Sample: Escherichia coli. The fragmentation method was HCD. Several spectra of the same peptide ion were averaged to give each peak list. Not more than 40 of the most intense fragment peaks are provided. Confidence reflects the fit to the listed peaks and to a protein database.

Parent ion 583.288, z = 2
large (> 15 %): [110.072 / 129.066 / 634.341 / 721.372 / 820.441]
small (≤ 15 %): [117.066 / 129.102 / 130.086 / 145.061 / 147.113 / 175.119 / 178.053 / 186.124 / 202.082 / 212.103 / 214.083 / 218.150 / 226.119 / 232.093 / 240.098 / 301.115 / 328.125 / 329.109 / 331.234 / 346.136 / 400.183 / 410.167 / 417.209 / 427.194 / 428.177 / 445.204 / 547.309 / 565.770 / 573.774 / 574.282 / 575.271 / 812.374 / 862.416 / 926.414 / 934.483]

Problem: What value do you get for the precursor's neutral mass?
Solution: The neutral mass is 1164.561 Da, from (m/z − 1.00728) × 2.

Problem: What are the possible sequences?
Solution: SGSNVSSSELAK (high, 99%)

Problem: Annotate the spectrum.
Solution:
ion	m/z
a(2)	117.066
y(1)-H2O	129.102
y(1)-NH3	130.086
b(2)	145.061
y(1)	147.113
int(SN)	202.082
b(3)-H2O	214.083
y(2)	218.150
b(3)	232.093
b(4)-H2O	328.125
b(4)-NH3	329.109
y(3)	331.234
b(4)	346.136
a(5)	417.209
b(5)-H2O	427.194
b(5)-NH3	428.177
b(5)	445.204
y(5)	547.309
precursor-H2O++	574.282
y(6)	634.341
y(7)	721.372
y(8)	820.441
y(9)	934.483

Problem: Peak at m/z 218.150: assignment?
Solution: m/z 218.150, ion y(2), the last 2 residues (AK), charge 1+.

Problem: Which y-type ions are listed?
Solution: y1, y2, y3, y5, y6, y7, y8 and y9.